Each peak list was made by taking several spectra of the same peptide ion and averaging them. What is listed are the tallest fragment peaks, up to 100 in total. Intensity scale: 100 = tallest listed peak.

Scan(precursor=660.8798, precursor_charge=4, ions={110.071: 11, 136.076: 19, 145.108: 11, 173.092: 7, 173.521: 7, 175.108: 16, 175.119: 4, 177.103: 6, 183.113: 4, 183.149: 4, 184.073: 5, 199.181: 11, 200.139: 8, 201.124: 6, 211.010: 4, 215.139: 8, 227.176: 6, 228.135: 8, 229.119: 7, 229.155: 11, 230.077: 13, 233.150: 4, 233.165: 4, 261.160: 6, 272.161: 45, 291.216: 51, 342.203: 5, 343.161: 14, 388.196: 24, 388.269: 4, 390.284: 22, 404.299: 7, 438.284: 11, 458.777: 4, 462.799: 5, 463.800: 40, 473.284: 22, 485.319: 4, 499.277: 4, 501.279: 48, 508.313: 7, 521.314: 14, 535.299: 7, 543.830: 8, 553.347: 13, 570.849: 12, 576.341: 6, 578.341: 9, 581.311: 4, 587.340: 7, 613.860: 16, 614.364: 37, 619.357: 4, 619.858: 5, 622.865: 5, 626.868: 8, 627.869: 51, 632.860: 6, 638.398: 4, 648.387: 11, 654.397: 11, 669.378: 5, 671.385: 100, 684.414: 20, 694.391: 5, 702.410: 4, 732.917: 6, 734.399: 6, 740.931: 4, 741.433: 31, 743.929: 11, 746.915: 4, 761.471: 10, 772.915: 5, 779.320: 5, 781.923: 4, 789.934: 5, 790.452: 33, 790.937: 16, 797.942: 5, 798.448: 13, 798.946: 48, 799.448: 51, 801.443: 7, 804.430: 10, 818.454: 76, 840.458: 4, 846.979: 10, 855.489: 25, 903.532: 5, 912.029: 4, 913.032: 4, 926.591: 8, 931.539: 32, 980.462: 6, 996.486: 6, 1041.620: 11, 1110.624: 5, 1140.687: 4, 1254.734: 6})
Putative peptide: (itraq4)-ENILGFLIDNINVDK(itraq4)TYVK(itraq4) [99%]
Mods: an iTRAQ 4-plex tag on the N-terminus, an iTRAQ 4-plex tag on K15 and an iTRAQ 4-plex tag on K19
Elemental formula: C113[13C]9H198N27[15N]3O34
Theoretical neutral mass: 2639.4900 Da
Bond coverage: 17 of 18
Protein match: Structural maintenance of chromosomes protein 3 homolog (PFD0685c, Q8I1U7)
Order not shown by the fragments: E1-N2
Ion assignments: 136.076 immonium Y; 145.108 intact tag; 199.181 int IL-CO; 200.139 int NI-CO; 201.124 int ID-CO; 227.176 int IL; 228.135 int NI; 229.119 int ID; 230.077 int DN; 233.165 int FL-CO; 261.160 int FL; 291.216 y1; 342.203 int LID; 343.161 int IDN; 388.196 b2; 390.284 y2; 463.800 y5^2; 473.284 a3; 501.279 b3; 521.314 y6^2; 553.347 y3; 570.849 y7^2; 614.364 b4; 619.357 y8-NH3^2; 619.858 y8-NH3^2 isotope; 627.869 y8^2; 654.397 y4; 671.385 b5; 684.414 y9^2; 732.917 y10-NH3^2; 741.433 y10^2; 789.934 y11-H2O^2; 790.452 a6; 798.946 y11^2; 799.448 y11^2 isotope; 818.454 b6; 846.979 y12-NH3^2; 855.489 y12^2; 903.532 a7; 912.029 y13^2; 926.591 y5; 931.539 b7; 1041.620 y6; 1140.687 y7; 1254.734 y8

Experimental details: Sample source (organism): Plasmodium falciparum. Fragmentation method: HCD.